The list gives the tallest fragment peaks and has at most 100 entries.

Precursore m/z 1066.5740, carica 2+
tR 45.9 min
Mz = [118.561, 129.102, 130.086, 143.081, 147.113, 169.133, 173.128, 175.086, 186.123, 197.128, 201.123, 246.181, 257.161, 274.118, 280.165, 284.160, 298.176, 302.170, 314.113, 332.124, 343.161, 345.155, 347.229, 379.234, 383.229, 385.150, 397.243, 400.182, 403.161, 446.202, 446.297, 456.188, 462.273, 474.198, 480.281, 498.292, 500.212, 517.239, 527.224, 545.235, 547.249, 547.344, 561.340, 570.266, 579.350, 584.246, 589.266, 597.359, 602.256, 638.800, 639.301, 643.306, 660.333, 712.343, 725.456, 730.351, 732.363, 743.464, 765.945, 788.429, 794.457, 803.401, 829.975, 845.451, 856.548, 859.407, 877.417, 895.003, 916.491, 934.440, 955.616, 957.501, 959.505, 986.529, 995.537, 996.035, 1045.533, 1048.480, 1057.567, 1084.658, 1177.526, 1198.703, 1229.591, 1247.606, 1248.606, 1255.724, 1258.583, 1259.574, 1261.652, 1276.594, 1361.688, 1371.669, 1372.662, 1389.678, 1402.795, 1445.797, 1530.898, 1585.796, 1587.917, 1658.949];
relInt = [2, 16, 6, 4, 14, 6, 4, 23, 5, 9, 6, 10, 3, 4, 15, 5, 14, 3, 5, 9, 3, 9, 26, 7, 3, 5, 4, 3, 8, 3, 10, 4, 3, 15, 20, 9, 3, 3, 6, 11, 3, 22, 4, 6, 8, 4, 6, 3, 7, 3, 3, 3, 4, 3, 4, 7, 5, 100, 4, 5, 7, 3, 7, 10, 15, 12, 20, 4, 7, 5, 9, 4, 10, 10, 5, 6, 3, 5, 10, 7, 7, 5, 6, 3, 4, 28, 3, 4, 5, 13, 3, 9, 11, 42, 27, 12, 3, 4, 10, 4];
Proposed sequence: AAW[Oxidation]EAGKFGNEVIPVTVTVK (confidence 0.90)
Modified residues: oxidation on W3
Elemental formula: C98H154N24O29
Theoretical neutral mass: 2131.1314 Da
Mass error: +1.0 ppm
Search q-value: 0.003
Peaks accounted for:
- 147.113: y1
- 246.181: y2
- 347.229: y3
- 446.297: y4
- 547.344: y5
- 743.464: y7
- 856.548: y8
- 955.616: y9
- 1084.658: y10
- 1198.703: y11
- 1255.724: y12
- 1402.795: y13
- 1530.898: y14
- 765.945: y14++
- 1587.917: y15
- 794.457: y15++
- 1658.949: y16
- 829.975: y16++
- 995.537: y18++
- 143.081: b2
- 345.155: b3
- 474.198: b4
- 545.235: b5
- 602.256: b6
- 730.351: b7
- 877.417: b8
- 934.440: b9
- 1048.480: b10
- 1177.526: b11
- 589.266: b11++
- 1276.594: b12
- 638.800: b12++
- 1389.678: b13
- 1585.796: b15
- 129.102: y1-H2O
- 130.086: y1-NH3
- 725.456: y7-H2O
- 986.529: y18-H2O++
- 456.188: b4-H2O
- 527.224: b5-H2O
- 584.246: b6-H2O
- 712.343: b7-H2O
- 859.407: b8-H2O
- 1258.583: b12-H2O
- 1259.574: b12-NH3
- 1371.669: b13-H2O
- 1372.662: b13-NH3
- 446.202: a4
- 517.239: a5
- 1248.606: a12
- 1361.688: a13
- 1057.567: p-H2O++
- 169.133: int PV-CO
- 173.128: int VT-CO
- 186.123: int GK
- 197.128: int PV
- 201.123: int VT
- 257.161: int AGK
- 274.118: int AW[Oxidation]
- 280.165: int PVT-H2O
- 284.160: int TVT-H2O
- 298.176: int PVT
- 302.170: int TVT
- 314.113: int W[Oxidation]E-H2O
- 332.124: int W[Oxidation]E
- 343.161: int NEV
- 385.150: int AW[Oxidation]E-H2O
- 397.243: int PVTV
- 400.182: int GNEV
- 403.161: int AW[Oxidation]E
- 498.292: int PVTVT
- 597.359: int PVTVTV
- 639.301: b12++ isotope
- 996.035: y18++ isotope

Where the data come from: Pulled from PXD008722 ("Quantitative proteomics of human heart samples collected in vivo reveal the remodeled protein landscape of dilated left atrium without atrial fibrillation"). The specimen is from Homo sapiens. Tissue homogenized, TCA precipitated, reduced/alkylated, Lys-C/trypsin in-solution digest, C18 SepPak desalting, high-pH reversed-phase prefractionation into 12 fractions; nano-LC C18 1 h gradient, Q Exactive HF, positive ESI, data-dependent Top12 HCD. Sample conditions: material: right atrium biopsy; clinical group: mitral valve regurgitation; fraction: 10. Proteolytic enzyme: trypsin. Note that fragmentation was by HCD.